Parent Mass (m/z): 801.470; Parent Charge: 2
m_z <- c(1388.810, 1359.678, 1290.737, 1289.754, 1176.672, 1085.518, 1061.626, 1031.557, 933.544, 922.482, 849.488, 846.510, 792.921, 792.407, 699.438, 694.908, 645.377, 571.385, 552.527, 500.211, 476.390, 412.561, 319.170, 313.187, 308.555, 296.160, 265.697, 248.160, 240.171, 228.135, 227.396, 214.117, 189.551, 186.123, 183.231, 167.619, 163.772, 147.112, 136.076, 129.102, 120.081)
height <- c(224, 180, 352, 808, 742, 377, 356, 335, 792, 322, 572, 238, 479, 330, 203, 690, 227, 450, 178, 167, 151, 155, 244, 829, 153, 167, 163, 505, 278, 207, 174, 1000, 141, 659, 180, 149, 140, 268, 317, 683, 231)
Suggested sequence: NVVLDKSFGAPLITK [0.99]
Modified residues: none
Molecular formula: C74H124N18O21
Monoisotopic mass: 1600.9188 Da
Intensity explained: 64%
Backbone bonds with an ion: 10 of 14
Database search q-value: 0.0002
Precursor neutral mass: 1600.925 Da
Peak annotations: immonium F = 120.081 | y1-18 = 129.102 | y1 = 147.112 | a2 = 186.123 | b2 = 214.117 | y2 = 248.160 | b3-17 = 296.160 | b3 = 313.187 | y5 = 571.385 | y12^2 = 645.377 | y13^2 = 694.908 | y7 = 699.438 | y8 = 846.510 | y9 = 933.544 | b10 = 1031.557 | y10 = 1061.626 | y11 = 1176.672 | y12 = 1289.754 | y13 = 1388.810

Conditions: Metaproteomic study of gill tissue from the lucinid clam Loripes orbiculatus collected in intertidal seagrass meadows at two sites, characterising the sulfur-oxidizing symbiont and a novel intracellular Shewanella symbiont. Twenty specimens (10 per site) were analysed. Recorded for this sample: organism: Loripes orbiculatus with symbionts (Candidatus Thiodiazotropha taylori, Shewanella sp.); material: gill tissue; setting: intertidal seagrass sediment. Proteolysis was carried out with trypsin. Precursors were fragmented using HCD; instrument: Q Exactive HF.